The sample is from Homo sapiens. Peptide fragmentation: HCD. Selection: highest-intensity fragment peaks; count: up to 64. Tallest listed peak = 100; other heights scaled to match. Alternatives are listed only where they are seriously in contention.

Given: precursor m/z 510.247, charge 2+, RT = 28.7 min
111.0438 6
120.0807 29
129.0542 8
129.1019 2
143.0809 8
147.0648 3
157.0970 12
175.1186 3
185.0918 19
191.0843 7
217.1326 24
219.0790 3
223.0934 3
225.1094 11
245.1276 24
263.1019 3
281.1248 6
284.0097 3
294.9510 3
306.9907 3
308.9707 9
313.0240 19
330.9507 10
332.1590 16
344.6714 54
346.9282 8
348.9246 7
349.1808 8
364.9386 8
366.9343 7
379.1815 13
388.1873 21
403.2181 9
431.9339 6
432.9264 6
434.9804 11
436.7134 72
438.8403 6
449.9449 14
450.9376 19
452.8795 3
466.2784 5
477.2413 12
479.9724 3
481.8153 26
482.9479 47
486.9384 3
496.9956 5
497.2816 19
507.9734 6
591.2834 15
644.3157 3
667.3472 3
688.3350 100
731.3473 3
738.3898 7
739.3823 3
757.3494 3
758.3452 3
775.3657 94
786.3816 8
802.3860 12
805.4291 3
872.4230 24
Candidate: FPSPNQSSR
Confidence: 0.99
Mods: none
Elemental formula: C43H66N14O15
Explained intensity: 60%
Backbone bonds with an ion: 8 of 8
From protein: Mastermind-like protein 2 (MAML2, Q8IZL2)
Order not shown by the fragments: none
Assignments: {"F immonium": 120.0807, "int(PS-28)": 157.0970, "y1": 175.1186, "int(PS)": 185.0918, "a2": 217.1326, "b2": 245.1276, "b3": 332.1590, "y6^2": 344.6714, "y3": 349.1808, "y7-18^2": 379.1815, "y7^2": 388.1873, "y8^2": 436.7134, "y4": 477.2413, "y5": 591.2834, "y6": 688.3350, "y7-18": 757.3494, "b7": 758.3452, "y7": 775.3657, "y8": 872.4230}